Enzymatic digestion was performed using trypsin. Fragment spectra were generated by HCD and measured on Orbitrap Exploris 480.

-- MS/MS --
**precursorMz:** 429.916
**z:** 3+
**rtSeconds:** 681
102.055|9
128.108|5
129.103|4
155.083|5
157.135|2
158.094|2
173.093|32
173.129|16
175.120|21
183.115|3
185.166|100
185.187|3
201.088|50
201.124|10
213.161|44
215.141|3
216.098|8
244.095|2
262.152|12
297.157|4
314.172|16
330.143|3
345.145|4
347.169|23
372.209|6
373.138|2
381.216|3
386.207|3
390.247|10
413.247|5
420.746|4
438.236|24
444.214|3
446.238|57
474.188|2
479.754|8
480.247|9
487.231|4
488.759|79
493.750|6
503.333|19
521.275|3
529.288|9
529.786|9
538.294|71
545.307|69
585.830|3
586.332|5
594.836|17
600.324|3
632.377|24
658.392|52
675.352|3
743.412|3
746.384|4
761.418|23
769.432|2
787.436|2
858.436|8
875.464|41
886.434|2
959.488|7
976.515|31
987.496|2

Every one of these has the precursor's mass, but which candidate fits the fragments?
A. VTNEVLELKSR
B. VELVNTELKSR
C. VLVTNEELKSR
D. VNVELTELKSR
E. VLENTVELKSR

Final answer: C, VLVTNEELKSR.

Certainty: very strong, 99%
What each peak is: 102.055: E immonium; 158.094: y_1-NH3; 173.129: int VT-CO; 175.120: y_1; 183.115: int VT-H2O; 185.166: a_2; 201.124: int VT; 213.161: b_2; 216.098: int TN; 244.095: int NE; 262.152: y_2; 345.145: int TNE; 372.209: y_6-H2O++; 373.138: int NEE; 381.216: y_6++; 390.247: y_3; 438.236: y_7++; 444.214: int VTNE; 474.188: int TNEE; 479.754: y_8-H2O++; 480.247: y_8-NH3++; 488.759: y_8++; 503.333: y_4; 529.288: y_9-H2O++; 529.786: y_9-NH3++; 538.294: y_9++; 585.830: y_10-H2O++; 586.332: y_10-H2O++ isotope; 594.836: y_10++; 632.377: y_5; 743.412: y_6-H2O; 761.418: y_6; 858.436: y_7-NH3; 875.464: y_7; 959.488: y_8-NH3; 976.515: y_8
Looks chimeric with: AEIVVGDR/2 at m/z 429.74, with 201.088: b_2; 314.172: b_3; 347.169: y_3; 446.238: y_4; 545.307: y_5; 658.392: y_6; 787.436: y_7